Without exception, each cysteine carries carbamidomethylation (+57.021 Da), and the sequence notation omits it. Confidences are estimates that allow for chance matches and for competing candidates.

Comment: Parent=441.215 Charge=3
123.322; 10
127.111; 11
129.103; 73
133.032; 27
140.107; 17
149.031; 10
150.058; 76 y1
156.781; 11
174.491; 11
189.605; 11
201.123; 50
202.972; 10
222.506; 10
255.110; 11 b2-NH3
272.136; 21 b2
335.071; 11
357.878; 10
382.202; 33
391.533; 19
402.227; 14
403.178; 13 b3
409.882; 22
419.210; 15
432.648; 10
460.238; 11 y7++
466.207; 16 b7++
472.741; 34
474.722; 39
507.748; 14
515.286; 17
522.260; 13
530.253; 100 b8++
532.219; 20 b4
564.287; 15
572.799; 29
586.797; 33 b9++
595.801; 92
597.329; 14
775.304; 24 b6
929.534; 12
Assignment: DRMEQDRKLM (confidence 0.99)
Mods: none
Source protein: Rho GTPase-activating protein 190 isoform X1 (LOC113498072, A0A7E5VZJ4)
Residues: 559-568
Observed mass: 1320.623 Da
Specificity: one end was not made by the enzyme
Residues the ladder does not order: D1-R2, Q5-D6

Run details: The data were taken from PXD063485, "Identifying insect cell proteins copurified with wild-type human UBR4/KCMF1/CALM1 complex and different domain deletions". Biological source: Trichoplusia ni. Sample conditions: strain: High Five cells; material: purified recombinant human UBR4/KCMF1/CALM1 complex with copurified insect proteins; extract: HisTrap affinity and size-exclusion purification. Proteins were subjected to digestion with Asp-N. Run on Orbitrap Exploris 480, fragmented with HCD.